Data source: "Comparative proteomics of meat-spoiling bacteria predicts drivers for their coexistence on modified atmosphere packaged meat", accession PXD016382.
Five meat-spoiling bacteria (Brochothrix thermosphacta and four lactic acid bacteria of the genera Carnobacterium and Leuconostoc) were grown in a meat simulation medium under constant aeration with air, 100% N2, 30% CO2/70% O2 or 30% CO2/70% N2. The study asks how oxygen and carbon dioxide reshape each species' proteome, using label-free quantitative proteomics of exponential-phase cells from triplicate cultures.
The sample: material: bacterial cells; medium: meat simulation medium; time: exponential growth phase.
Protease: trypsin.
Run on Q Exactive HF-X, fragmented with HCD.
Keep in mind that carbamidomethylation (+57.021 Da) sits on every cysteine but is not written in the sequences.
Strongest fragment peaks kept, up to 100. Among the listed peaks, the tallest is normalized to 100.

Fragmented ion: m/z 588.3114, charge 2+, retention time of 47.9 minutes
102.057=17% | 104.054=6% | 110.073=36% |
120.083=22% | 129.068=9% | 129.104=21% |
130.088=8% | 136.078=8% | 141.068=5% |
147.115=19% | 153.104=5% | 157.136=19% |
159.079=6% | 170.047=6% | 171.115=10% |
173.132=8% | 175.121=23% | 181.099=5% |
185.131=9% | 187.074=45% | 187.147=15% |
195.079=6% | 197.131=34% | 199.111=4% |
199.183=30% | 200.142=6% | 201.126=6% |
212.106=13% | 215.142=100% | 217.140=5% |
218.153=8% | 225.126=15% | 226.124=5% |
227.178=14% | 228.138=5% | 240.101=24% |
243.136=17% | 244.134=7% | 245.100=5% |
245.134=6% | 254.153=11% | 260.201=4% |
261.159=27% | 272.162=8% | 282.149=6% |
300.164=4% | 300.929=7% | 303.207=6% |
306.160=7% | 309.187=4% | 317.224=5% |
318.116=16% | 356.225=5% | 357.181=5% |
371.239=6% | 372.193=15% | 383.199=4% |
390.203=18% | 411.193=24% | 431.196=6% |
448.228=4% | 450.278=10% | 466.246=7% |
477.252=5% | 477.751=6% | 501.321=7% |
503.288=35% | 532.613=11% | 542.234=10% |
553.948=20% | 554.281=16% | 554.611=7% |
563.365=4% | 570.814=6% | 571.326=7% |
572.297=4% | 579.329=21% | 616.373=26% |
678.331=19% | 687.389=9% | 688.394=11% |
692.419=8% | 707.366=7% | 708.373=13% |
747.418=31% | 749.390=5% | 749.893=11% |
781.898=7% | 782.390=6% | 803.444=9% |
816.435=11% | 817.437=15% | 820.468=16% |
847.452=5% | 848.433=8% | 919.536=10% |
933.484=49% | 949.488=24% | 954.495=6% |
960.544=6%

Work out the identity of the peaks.
- y1, 147.12
- y2, 261.16
- y3, 390.20
- y4, 503.29
- y5, 616.37
- y6, 747.42
- y8, 933.48
- b2, 243.14
- y1-H2O, 129.10
- y1-NH3, 130.09
- y2-NH3, 244.13
- y3-H2O, 372.19
- b2-H2O, 225.13
- b3-H2O, 282.15
- b4-H2O, 411.19
- b5-H2O, 542.23
- a1, 102.06
- a2, 215.14
- a3, 272.16
- internal GEM, 318.12
- internal LLE, 356.23
- internal LEN, 357.18
- immonium M, 104.05

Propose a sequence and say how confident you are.
EIGEMLLENK - 99%

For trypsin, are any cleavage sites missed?
No.